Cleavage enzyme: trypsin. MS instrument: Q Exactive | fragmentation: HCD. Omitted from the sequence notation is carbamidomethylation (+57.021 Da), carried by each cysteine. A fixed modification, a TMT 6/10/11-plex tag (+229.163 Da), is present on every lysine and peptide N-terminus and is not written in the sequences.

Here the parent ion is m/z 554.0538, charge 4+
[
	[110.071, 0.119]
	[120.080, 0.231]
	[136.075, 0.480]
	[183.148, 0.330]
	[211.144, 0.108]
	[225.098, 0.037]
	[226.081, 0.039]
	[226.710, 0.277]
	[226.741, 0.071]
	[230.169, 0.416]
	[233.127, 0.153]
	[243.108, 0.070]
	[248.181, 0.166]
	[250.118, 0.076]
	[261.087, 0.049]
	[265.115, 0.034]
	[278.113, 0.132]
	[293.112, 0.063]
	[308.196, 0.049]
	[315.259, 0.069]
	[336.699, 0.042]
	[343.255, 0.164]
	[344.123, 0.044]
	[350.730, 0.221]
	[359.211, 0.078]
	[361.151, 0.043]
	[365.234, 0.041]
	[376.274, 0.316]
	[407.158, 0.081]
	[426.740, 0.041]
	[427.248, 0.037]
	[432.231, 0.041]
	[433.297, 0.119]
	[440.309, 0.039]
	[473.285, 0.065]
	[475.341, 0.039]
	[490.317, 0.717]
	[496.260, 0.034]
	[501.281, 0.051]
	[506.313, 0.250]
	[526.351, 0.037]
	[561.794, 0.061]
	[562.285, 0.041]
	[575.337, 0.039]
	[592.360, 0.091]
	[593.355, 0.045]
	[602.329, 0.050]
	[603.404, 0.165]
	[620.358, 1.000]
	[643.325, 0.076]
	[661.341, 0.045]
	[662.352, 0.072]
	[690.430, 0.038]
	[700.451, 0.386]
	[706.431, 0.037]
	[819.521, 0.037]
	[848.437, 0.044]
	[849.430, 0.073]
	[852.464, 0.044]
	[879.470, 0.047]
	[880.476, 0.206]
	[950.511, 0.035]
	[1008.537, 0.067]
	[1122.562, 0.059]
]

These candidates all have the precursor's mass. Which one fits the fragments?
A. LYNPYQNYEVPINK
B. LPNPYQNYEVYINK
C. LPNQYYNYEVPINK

Candidate A: LYNPYQNYEVPINK. Match counts for b and y ions: 11 for A, 5 for B and 9 for C.

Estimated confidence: firm, 99%
Explained peaks:
620.358  b3
490.317  y2
136.075  imm Y
230.169  intact tag
700.451  y4
183.148  internal PI-28
376.274  y1
506.313  b2
350.730  y4^2
880.476  b5
603.404  y3
343.255  b1
278.113  internal YN
211.144  internal PI
592.360  a3
407.158  internal NYE
250.118  internal YN-28
243.108  internal QN
315.259  a1
1008.537  b6
473.285  y2-17
293.112  internal YE
1122.562  b7
593.355  a3 M+1
265.115  internal YE-28